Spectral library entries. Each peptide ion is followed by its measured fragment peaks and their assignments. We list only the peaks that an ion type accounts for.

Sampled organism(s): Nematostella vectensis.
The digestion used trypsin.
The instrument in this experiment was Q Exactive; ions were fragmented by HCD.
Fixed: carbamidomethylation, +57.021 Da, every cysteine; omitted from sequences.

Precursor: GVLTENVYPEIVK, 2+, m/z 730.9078
102.055 18 imm(E)
129.103 86 a2
130.087 19 y1-NH3
136.076 57 imm(Y)
147.113 37 y1
157.098 32 b2
270.182 31 b3
353.219 18 b4-H2O
371.229 15 b4
585.364 99 y5
713.388 14 b7
748.426 100 y6
847.494 33 y7
961.538 59 y8
1090.579 43 y9
1191.625 50 y10
Probability: 99%

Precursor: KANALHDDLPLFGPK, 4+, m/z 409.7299
120.081 53 imm(F)
127.087 10 internal GP-CO
129.103 27 y1-H2O
130.087 7 y1-NH3
147.113 12 y1
155.082 9 internal GP
183.113 2 b2-NH3
183.150 6 internal LP-CO
200.140 3 b2
211.144 3 internal LP
224.632 3 y4²⁺
226.156 12 y2-H2O
244.166 35 y2
283.177 3 y3-H2O
301.188 42 y3
318.186 4 b6²⁺
329.701 5 y6²⁺
367.186 2 b7-NH3²⁺
368.122 5 internal HDD
375.700 8 b7²⁺
424.209 3 b8-H2O²⁺
424.700 18 b8-NH3²⁺
433.213 100 b8²⁺
448.257 61 y4
481.203 2 internal LHDD
489.756 38 b9²⁺
498.306 3 b5
538.283 8 b10²⁺
561.342 10 y5
607.374 2 a6
635.364 2 b6
658.396 5 y6
865.418 8 b8
978.501 5 b9
Probability: 99%

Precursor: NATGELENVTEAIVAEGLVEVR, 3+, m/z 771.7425
159.077 9 internal TG
171.114 12 internal VA
175.120 33 y1
186.088 23 b2
201.088 26 internal EA
213.088 8 internal TE-H2O
213.160 6 internal IV
231.098 11 internal TE
258.109 8 internal AEG
274.188 37 y2
287.136 8 b3
288.119 20 internal TGE
302.136 10 internal TEA
314.172 8 internal EAI
357.179 7 internal LEN
403.231 24 y3
444.210 30 internal ENVT
473.200 9 b5
502.300 37 y4
586.286 9 b6
615.385 18 y5
672.408 88 y6
715.327 8 b7
801.449 69 y7
829.371 8 b8
872.486 100 y8
900.450 45 a9
911.411 7 b9-NH3
928.439 19 b9
971.555 72 y9
1084.641 14 y10
1158.535 11 b11
1229.567 33 b12
1385.769 6 y13
Probability: 99%

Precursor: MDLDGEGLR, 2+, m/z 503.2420
84.045 6 imm(E-H2O)
86.097 100 imm(L/I)
102.056 4 imm(E)
104.054 16 imm(M)
175.120 6 y1
219.081 4 a2
247.076 11 b2
345.227 3 y3
531.292 9 y5
646.317 11 y6
759.402 9 y7
874.430 7 y8
Probability: 99%